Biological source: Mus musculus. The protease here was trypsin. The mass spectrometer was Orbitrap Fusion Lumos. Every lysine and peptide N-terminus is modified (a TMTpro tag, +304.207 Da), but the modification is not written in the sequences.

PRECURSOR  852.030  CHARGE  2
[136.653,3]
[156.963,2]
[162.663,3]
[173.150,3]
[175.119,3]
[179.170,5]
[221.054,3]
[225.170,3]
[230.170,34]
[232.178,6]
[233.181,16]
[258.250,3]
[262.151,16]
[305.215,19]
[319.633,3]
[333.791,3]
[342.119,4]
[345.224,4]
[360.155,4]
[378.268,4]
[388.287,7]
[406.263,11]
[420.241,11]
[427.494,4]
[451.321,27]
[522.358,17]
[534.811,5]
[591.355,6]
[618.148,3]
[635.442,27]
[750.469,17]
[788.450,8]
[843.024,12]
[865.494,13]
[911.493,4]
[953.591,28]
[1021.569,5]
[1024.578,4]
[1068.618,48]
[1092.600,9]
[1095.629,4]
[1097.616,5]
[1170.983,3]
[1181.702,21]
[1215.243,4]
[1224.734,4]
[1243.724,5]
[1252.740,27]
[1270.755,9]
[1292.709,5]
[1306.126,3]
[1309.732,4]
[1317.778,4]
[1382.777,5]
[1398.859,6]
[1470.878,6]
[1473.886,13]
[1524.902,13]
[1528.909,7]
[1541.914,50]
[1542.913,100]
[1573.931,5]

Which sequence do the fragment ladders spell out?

Charge 2+ and m/z 852.030 put the neutral mass of the precursor at 1702.045 Da.

y-ion series, C-terminus onward, starting at 19.018 (water plus a proton):
y1 451.321: +432.303 = K(+304.21)
y2 522.358: +71.037 = A
y3 635.442: +113.084 = L/I
y4 750.469: +115.027 = D
y5 865.494: +115.025 = D
From the end of the y ladder to the whole peptide (MH+): 837.56 = a gap that could be K(+304.21) + T, after taking off the terminal +304.21

b ions read from the N-terminal end; the starting point is a proton (1.007):
b1 406.263: +405.256 = T with the terminal +304.21
b3 953.591: +547.328 = a gap that could be D + K(+304.21)
b4 1068.618: +115.027 = D
b5 1181.702: +113.084 = L/I
b6 1252.740: +71.038 = A
Mass difference, last b ion to MH+ minus H2O: 432.30 = K(+304.21)

From b 406.263, y 865.494 and the neutral mass: 432.30 = K(+304.21)

Sequence matched: TKDDLAK (theoretical mass 1702.045 Da). Caveat: nothing in these steps tells L from I.

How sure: 0.99
Fragment assignments:
whole tag: 305.215
a1: 378.268
b1: 406.263
y1: 451.321
y2: 522.358
b4^2+: 534.811
b5^2+: 591.355
y3: 635.442
y4: 750.469
precursor-H2O^2+: 843.024
y5: 865.494
b3: 953.591
b4: 1068.618
b5: 1181.702
b6: 1252.740